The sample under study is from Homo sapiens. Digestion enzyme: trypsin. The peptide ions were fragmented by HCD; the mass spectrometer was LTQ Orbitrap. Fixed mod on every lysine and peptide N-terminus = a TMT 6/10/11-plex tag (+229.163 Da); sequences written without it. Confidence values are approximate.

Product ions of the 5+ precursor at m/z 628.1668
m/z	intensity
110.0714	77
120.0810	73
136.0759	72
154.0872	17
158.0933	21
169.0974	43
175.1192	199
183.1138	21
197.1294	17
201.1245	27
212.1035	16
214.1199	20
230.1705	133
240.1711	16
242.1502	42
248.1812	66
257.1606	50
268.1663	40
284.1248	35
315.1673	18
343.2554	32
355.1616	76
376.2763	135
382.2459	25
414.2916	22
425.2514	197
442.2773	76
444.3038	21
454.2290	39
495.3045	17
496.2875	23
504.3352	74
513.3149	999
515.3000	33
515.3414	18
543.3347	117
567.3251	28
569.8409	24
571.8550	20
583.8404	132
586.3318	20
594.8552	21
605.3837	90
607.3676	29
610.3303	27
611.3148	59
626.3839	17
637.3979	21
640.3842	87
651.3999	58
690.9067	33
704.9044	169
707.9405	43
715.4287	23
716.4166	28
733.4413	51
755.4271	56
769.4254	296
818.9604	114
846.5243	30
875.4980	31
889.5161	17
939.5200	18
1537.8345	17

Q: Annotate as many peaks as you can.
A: 769.43 b(12)²⁺, 704.90 b(11)²⁺, 376.28 y(1), 230.17 tag ion, 583.84 b(9)²⁺, 818.96 b(13)²⁺, 605.38 y(3), 640.38 b(10)²⁺, 504.34 y(2), 733.44 y(4), 343.26 b(1), 875.50 b(14)²⁺, 846.52 y(5), 716.42 y(4)-NH3, 715.43 y(4)-H2O, 444.30 b(2), 315.17 internal NSL, 1537.83 b(12)

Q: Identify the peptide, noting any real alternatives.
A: LTPRPTAAELEEVLQVNSLIQTQK
Confidence in the match: 99%

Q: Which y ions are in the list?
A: y1, y2, y3, y4 and y5.